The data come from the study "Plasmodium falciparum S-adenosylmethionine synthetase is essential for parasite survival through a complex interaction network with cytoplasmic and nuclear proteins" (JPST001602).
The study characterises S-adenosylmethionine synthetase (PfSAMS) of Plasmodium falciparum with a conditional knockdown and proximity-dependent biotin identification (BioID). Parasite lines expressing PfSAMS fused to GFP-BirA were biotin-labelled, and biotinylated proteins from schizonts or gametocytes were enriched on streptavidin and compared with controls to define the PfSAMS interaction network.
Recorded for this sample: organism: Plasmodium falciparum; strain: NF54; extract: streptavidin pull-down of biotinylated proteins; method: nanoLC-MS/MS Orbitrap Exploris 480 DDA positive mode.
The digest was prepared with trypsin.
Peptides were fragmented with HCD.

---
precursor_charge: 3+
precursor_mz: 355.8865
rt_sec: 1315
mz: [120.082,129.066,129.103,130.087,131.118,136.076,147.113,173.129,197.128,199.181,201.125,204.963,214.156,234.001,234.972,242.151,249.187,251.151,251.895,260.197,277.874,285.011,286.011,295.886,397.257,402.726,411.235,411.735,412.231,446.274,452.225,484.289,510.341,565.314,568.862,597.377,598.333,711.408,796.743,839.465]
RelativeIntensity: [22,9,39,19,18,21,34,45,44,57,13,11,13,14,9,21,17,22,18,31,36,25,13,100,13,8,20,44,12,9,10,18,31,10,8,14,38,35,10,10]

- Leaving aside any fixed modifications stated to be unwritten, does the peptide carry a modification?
  No reportable modification.

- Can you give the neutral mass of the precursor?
  Applying (m/z − 1.00728) × 3 yields 1064.638 Da.

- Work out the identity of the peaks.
  y1+ +K at 147.113; y2+ +L at 260.197; y3+ +H at 397.257; y4+ +S at 484.289; y5+ +N at 598.333; y1-H2O+ at 129.103; y1-NH3+ at 130.087; y7-H2O++ at 411.235; a2+ at 199.181; int INSH at 452.225

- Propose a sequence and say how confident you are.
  {"IIQINSHLK": "99%"}

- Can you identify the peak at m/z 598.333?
  It is y5+ at m/z 598.333: the last 5 residues (NSHLK), charge 1+.

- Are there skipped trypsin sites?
  Count: 0.

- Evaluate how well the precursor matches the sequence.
  m/z (calc) = 355.8854; error = +3.2 ppm.

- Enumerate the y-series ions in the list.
  y1, y2, y3, y4 and y5.